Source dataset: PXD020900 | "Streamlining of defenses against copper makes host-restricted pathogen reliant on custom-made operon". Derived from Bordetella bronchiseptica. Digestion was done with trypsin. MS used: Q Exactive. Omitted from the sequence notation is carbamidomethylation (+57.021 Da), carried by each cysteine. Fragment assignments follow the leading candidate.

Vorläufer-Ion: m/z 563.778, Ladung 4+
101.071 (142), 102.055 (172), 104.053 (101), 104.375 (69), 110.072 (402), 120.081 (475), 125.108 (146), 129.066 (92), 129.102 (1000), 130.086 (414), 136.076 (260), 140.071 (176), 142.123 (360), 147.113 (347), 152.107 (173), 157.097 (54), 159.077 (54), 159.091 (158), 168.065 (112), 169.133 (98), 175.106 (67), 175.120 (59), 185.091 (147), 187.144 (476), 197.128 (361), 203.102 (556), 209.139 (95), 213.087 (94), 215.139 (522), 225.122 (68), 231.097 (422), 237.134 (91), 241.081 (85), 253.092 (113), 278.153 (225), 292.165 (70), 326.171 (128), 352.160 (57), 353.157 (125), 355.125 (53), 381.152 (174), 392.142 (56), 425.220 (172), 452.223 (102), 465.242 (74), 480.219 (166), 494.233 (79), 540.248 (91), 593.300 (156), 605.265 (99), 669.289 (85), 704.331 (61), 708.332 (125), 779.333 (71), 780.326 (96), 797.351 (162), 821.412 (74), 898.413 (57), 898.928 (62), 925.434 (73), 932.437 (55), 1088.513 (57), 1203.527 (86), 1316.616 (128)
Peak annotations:
147.113	y1
278.153	y2
425.220	y3
540.248	y4
669.289	y5
797.351	y6
925.434	y7
1088.513	y8
1203.527	y9
1316.616	y10
898.413	y15^2
215.139	b2
129.102	y1-18
130.086	y1-17
779.333	y6-18
780.326	y6-17
197.128	b2-18
326.171	b3-18
187.144	a2
129.066	internal-GA
203.102	internal-TE-28
209.139	internal-HV-28
213.087	internal-TE-18
231.097	internal-TE
237.134	internal-HV
253.092	internal-DH
292.165	internal-YK
352.160	internal-DHV
381.152	internal-GADH
392.142	internal-EDF
465.242	internal-DHVI
101.071	imm Q
102.055	imm E
104.053	imm M
110.072	imm H
120.081	imm F
136.076	imm Y
Interpretation: LTELGADHVIDYKQEDFMK
Match probability: 99%
Mods: none
Formula: C100H154N24O33S
Bond coverage: 12 of 18
Measured neutral mass: 2251.083 Da
Residues the ladder does not order: L1-T2, E3-L4, G5-V9